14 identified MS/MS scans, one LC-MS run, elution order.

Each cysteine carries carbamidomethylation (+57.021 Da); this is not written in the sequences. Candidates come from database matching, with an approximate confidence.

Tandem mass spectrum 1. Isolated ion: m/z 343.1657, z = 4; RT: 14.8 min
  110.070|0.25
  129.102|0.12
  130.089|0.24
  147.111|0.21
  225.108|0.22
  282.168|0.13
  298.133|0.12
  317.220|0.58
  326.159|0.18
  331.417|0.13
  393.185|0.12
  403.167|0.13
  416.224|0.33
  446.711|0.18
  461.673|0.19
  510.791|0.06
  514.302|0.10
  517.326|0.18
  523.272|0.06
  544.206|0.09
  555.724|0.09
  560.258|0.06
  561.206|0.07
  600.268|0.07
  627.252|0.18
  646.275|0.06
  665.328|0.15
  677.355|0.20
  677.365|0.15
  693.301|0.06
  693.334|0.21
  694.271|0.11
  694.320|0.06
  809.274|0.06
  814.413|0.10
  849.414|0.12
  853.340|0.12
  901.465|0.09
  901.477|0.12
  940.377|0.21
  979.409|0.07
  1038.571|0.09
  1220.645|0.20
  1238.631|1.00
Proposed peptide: MAEHSHCSLGIK (very strong)
Molecular formula: C56H92N18O18S2
Backbone bonds with an ion: 7 of 11
Source protein: Acyl-coenzyme A synthetase ACSM2, mitochondrial (Acsm2, Q8K0L3)
Residues: 230-241
Organism: Mus musculus
Order taken from the database: M1-H4, S8-L9
Peak identities: 147.111 = y1 | 317.220 = y3 | 517.326 = y5 | 677.365 = y6 | 814.413 = y7 | 901.465 = y8 | 555.724 = b10(2+) | 129.102 = y1-H2O | 461.673 = b8-H2O(2+) | 110.070 = imm. H

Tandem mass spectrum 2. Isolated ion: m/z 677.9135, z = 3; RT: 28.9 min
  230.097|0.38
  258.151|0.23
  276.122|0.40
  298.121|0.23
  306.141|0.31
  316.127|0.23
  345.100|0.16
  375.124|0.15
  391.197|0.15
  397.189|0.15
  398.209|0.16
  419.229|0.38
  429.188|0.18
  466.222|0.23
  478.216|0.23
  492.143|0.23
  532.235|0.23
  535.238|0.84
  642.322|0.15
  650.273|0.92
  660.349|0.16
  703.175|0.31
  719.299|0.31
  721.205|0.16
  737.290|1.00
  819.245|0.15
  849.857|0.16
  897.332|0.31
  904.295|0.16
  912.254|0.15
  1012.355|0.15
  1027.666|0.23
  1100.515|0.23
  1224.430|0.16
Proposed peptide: EWVCDTDNDCSDGSDEK (strong)
Molecular formula: C78H114N22O38S2
Backbone bonds with an ion: 7 of 16
Source protein: Low-density lipoprotein receptor-related protein 2 (Lrp2, A2ARV4)
Residues: 1126-1142
Organism: Mus musculus
Order taken from the database: E1-W2, V3-N8, S14-K17
Peak identities: 478.216 = y4 | 535.238 = y5 | 650.273 = y6 | 737.290 = y7 | 897.332 = y8 | 1012.355 = y9 | 316.127 = b2 | 298.121 = b2-H2O | 397.189 = b3-H2O | 492.143 = internal-CDTD

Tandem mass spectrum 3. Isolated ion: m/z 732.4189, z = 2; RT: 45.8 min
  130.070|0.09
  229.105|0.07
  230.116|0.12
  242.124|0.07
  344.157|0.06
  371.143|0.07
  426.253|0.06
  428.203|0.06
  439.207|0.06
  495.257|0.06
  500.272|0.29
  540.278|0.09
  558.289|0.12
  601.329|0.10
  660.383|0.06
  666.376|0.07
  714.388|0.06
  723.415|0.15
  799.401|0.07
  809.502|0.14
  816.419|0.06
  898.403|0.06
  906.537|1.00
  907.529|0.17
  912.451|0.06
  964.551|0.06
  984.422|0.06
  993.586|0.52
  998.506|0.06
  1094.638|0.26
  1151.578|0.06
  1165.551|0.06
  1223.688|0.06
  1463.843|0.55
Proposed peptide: AGIQTSPPIVPLDR (strong)
Molecular formula: C65H110N18O20
Backbone bonds with an ion: 5 of 13
Source protein: Peroxisomal membrane protein PEX16 (Pex16, Q91XC9)
Residues: 133-146
Organism: Mus musculus
Order taken from the database: A1-Q4, P8-V10, P11-R14
Peak identities: 809.502 = y7 | 906.537 = y8 | 993.586 = y9 | 1094.638 = y10 | 558.289 = b6 | 964.551 = b10 | 540.278 = b6-H2O | 723.415 = parent-H2O(2+) | 1463.843 = parent | 230.116 = internal-QT

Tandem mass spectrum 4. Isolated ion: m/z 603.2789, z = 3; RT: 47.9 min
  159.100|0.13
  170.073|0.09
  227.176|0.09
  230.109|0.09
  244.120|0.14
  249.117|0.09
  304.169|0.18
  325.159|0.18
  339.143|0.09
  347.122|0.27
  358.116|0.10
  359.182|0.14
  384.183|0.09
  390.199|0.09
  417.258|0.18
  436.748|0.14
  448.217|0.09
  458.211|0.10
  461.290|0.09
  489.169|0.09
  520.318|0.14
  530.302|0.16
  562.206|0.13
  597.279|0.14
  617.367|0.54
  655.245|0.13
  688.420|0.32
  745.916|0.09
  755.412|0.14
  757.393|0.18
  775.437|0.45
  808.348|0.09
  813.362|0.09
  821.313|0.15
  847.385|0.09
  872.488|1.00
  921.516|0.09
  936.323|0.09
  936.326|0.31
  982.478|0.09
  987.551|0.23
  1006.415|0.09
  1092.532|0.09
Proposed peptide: WCQSMQDPSASLLER (strong)
Molecular formula: C75H118N22O26S2
Backbone bonds with an ion: 6 of 14
Source protein: Peroxisomal carnitine O-octanoyltransferase (Crot, Q9DC50)
Residues: 465-479
Organism: Mus musculus
Order taken from the database: W1-C2, Q3-S4, M5-Q6, S9-A10, S11-R15
Peak identities: 617.367 = y5 | 775.437 = y7 | 872.488 = y8 | 436.748 = y8(2+) | 347.122 = b2 | 562.206 = b4 | 821.313 = b6 | 597.279 = parent-H2O(3+) | 227.176 = internal-LL

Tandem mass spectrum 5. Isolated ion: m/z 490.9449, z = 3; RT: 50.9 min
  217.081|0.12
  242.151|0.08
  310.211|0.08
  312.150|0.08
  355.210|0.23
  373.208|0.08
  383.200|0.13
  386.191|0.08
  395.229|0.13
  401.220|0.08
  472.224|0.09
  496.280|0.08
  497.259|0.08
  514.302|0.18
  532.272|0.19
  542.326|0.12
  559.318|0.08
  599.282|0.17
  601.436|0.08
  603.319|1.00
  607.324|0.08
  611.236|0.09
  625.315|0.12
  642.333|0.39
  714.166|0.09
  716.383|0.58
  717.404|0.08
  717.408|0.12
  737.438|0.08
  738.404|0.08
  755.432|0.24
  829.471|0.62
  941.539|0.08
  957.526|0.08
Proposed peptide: LADTLQILAQEGAK (strong)
Molecular formula: C64H111N17O22
Backbone bonds with an ion: 5 of 13
Source protein: Glutathione hydrolase 1 proenzyme (Ggt1, Q60928)
Residues: 212-225
Organism: Mus musculus
Order taken from the database: L1-L5, Q10-K14
Peak identities: 532.272 = y5 | 603.319 = y6 | 716.383 = y7 | 829.471 = y8 | 957.526 = y9 | 642.333 = b6 | 755.432 = b7 | 496.280 = b5-H2O | 625.315 = b6-NH3 | 738.404 = b7-NH3 | 217.081 = internal-DT

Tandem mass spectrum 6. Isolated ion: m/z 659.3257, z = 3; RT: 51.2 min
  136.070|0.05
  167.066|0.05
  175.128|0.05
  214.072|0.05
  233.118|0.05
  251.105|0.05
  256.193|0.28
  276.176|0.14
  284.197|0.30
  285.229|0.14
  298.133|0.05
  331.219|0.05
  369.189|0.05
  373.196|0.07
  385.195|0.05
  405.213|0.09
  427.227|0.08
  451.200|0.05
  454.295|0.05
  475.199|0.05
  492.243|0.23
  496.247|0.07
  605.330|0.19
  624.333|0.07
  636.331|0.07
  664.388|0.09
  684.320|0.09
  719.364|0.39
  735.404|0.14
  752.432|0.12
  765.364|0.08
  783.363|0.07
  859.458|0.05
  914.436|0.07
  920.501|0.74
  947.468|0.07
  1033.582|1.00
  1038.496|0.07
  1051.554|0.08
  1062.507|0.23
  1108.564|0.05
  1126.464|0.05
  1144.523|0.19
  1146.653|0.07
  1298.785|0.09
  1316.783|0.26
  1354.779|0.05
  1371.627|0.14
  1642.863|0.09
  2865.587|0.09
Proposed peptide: GPGTSSGGLSIDDINLSETR (strong)
Molecular formula: C80H134N24O34
Backbone bonds with an ion: 7 of 19
Source protein: Meprin A subunit beta (Mep1b, Q61847)
Residues: 408-427
Organism: Mus musculus
Order taken from the database: G1-I11, E18-R20
Peak identities: 405.213 = y3 | 492.243 = y4 | 605.330 = y5 | 719.364 = y6 | 947.468 = y8 | 1062.507 = y9 | 1144.523 = b13 | 1371.627 = b15 | 783.363 = b10-H2O

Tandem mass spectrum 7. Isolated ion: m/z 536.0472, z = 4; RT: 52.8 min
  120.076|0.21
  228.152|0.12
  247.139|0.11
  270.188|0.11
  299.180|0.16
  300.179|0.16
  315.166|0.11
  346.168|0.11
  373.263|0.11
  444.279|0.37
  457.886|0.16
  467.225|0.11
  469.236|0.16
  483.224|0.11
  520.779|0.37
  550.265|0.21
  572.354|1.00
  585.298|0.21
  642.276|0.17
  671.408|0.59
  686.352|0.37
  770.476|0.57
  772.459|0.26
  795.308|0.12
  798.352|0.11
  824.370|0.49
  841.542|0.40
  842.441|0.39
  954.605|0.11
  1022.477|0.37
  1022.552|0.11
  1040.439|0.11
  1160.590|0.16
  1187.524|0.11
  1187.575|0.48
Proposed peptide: HHHTEVTPTFIAVVQAVVR (strong)
Molecular formula: C97H153N29O26
Backbone bonds with an ion: 6 of 18
Source protein: Glutathione hydrolase 1 proenzyme (Ggt1, Q60928)
Residues: 530-548
Organism: Mus musculus
Order taken from the database: H1-E5, V6-F10, Q15-R19
Peak identities: 572.354 = y5 | 671.408 = y6 | 770.476 = y7 | 841.542 = y8 | 954.605 = y9 | 642.276 = b5 | 1187.575 = b10 | 686.352 = b12(2+) | 824.370 = b7-H2O | 1022.477 = b9-H2O | 467.225 = internal-HTEV

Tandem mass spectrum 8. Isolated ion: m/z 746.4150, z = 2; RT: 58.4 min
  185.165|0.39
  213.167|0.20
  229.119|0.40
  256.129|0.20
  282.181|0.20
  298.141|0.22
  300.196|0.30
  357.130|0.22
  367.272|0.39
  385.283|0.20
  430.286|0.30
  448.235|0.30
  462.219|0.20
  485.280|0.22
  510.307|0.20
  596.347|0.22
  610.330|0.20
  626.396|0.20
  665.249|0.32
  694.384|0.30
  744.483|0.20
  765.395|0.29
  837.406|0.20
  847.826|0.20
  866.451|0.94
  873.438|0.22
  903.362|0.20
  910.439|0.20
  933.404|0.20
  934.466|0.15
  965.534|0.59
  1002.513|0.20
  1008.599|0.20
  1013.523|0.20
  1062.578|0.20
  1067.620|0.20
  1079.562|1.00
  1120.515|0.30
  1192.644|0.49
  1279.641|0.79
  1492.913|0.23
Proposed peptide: VLSINVTATAMMIK (strong)
Molecular formula: C65H118N16O19S2
Backbone bonds with an ion: 5 of 13
Source protein: Dehydrogenase/reductase SDR family member 4 (Dhrs4, Q99LB2)
Residues: 138-151
Organism: Mus musculus
Order taken from the database: V1-S3, A8-K14
Peak identities: 765.395 = y7 | 866.451 = y8 | 965.534 = y9 | 1079.562 = y10 | 1192.644 = y11 | 300.196 = b3 | 626.396 = b6 | 282.181 = b3-H2O | 185.165 = a2

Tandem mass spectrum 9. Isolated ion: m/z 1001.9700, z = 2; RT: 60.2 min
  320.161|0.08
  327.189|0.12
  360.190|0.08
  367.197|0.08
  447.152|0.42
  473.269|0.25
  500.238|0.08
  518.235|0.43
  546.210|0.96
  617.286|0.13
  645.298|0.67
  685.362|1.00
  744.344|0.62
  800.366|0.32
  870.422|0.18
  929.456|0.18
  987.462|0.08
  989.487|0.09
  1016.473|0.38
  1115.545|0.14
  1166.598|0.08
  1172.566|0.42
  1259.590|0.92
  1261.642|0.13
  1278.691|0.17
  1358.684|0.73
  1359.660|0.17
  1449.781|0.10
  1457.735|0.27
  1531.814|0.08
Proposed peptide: [Gln->pyro-Glu]-QDYGVVVSGVSEDPDLANR (strong)
Molecular formula: C85H131N23O33
Backbone bonds with an ion: 8 of 18
Source protein: Cadherin-16 (Cdh16, O88338)
Residues: 682-700
Organism: Mus musculus
Order taken from the database: Q1-G4, S11-D13, P14-R19
Peak identities: 685.362 = y6 | 1016.473 = y9 | 1115.545 = y10 | 1172.566 = y11 | 1259.590 = y12 | 1457.735 = y14 | 447.152 = b4 | 546.210 = b5 | 645.298 = b6 | 744.344 = b7 | 987.462 = b10 | 320.161 = internal-YGV

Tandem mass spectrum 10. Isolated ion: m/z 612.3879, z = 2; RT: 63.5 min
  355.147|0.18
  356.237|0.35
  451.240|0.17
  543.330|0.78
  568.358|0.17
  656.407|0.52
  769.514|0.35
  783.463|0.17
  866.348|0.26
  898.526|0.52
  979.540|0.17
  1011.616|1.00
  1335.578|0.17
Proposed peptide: LVLELLPTGLR (strong)
Molecular formula: C57H102N14O15
Backbone bonds with an ion: 4 of 10
Source protein: Sodium/myo-inositol cotransporter 2 (Slc5a11, Q8K0E3)
Residues: 364-374
Organism: Mus musculus
Order taken from the database: L1-V2, E4-L5, P7-R11
Peak identities: 543.330 = y5 | 656.407 = y6 | 898.526 = y8 | 1011.616 = y9

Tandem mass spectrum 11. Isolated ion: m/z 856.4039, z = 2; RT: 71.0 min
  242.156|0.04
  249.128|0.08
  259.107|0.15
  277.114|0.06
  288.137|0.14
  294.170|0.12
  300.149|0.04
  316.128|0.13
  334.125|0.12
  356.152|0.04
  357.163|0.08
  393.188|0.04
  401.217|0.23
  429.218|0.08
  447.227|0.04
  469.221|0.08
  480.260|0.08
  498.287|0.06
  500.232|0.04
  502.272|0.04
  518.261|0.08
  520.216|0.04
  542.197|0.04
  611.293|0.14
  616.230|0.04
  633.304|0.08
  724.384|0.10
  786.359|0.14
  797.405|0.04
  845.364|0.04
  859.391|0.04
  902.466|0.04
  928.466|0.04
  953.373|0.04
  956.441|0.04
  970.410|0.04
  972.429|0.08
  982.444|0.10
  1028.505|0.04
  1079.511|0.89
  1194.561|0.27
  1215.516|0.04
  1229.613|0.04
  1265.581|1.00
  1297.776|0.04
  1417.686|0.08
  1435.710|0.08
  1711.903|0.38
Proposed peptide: EFGIADPEEIMWFK (very strong)
Molecular formula: C81H114N16O23S
Backbone bonds with an ion: 8 of 13
Order taken from the database: E1-F2, G3-I4, P7-E8, W12-K14
Peak identities: 480.260 = y3 | 611.293 = y4 | 724.384 = y5 | 1079.511 = y8 | 1194.561 = y9 | 1265.581 = y10 | 633.304 = y10(2+) | 1435.710 = y12 | 277.114 = b2 | 447.227 = b4 | 518.261 = b5 | 859.391 = b8 | 1417.686 = y12-H2O | 259.107 = b2-H2O | 316.128 = b3-H2O | 429.218 = b4-H2O | 970.410 = b9-H2O

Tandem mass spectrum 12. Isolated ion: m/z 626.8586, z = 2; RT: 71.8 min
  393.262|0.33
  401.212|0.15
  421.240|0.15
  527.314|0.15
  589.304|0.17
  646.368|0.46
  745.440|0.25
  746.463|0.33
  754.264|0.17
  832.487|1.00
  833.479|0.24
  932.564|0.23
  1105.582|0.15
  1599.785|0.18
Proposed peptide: [Gln->pyro-Glu]-QPLVSVVDTLAK (strong)
Molecular formula: C57H97N13O18
Backbone bonds with an ion: 3 of 11
Source protein: V-type proton ATPase subunit C 2 (Atp6v1c2, Q99L60)
Residues: 115-126
Organism: Mus musculus
Order taken from the database: Q1-V4, V7-K12
Peak identities: 646.368 = y6 | 745.440 = y7 | 832.487 = y8 | 421.240 = b4

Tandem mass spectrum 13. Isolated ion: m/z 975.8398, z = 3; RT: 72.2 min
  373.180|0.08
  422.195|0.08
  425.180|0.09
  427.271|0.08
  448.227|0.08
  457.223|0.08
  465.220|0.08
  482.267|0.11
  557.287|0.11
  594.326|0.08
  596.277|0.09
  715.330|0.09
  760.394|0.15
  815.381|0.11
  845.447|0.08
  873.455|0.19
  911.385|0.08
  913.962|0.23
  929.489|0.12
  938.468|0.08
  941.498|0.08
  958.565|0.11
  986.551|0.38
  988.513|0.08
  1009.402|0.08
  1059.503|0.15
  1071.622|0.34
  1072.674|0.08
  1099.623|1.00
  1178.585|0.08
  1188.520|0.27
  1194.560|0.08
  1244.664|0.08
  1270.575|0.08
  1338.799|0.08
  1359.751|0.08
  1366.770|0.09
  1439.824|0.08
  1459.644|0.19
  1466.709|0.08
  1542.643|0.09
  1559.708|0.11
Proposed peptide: RVPFMELIIPGITNGVEMLNNMPSPR (strong)
Molecular formula: C129H213N35O36S3
Backbone bonds with an ion: 7 of 25
Source protein: Sulfotransferase 1 family member D1 (Sult1d1, Q3UZZ6)
Residues: 78-103
Organism: Mus musculus
Order taken from the database: R1-E6, P10-I12, T13-E17, M18-L19, N20-R26
Peak identities: 815.381 = y7 | 1059.503 = y9 | 1559.708 = y14 | 913.962 = y17(2+) | 760.394 = b6 | 873.455 = b7 | 986.551 = b8 | 1099.623 = b9 | 1366.770 = b12 | 1270.575 = y11-NH3 | 1338.799 = a12

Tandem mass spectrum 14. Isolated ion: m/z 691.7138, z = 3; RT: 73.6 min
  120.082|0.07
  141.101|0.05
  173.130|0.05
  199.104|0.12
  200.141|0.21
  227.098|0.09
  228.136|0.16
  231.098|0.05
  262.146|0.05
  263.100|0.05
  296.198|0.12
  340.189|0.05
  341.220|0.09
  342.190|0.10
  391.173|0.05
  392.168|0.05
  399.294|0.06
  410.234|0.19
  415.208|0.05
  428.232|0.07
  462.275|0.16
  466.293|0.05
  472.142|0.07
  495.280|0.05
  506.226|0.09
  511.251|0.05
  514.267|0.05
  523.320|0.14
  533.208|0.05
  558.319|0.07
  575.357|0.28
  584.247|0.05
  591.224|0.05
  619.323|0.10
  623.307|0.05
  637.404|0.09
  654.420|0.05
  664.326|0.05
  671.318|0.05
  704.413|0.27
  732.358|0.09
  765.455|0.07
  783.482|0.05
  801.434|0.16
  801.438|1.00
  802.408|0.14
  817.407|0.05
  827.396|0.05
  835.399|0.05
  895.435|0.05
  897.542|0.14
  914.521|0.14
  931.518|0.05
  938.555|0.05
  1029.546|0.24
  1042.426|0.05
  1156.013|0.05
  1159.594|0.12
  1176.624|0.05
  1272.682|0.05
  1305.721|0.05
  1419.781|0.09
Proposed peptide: NILSLINEFDLPELSISR (very strong)
Molecular formula: C93H153N23O30
Backbone bonds with an ion: 10 of 17
Source protein: Sodium-dependent neutral amino acid transporter B(0)AT3 (Slc6a18, O88576)
Residues: 325-342
Organism: Mus musculus
Order taken from the database: N1-I2, S4-I6, N7-E8, P12-E13, S15-I16, S17-R18
Peak identities: 262.146 = y2 | 462.275 = y4 | 575.357 = y5 | 801.438 = y7 | 914.521 = y8 | 1029.546 = y9 | 1176.624 = y10 | 228.136 = b2 | 341.220 = b3 | 654.420 = b6 | 1159.594 = b10 | 1272.682 = b11 | 558.319 = y5-NH3 | 410.234 = b4-H2O | 523.320 = b5-H2O | 637.404 = b6-NH3 | 200.141 = a2 | 263.100 = internal-FD | 340.189 = internal-LPE | 120.082 = imm. F

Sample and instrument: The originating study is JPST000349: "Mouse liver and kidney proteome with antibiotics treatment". Species sampled: Mus musculus. Proteolysis: trypsin. Acquisition instrument: TripleTOF 5600.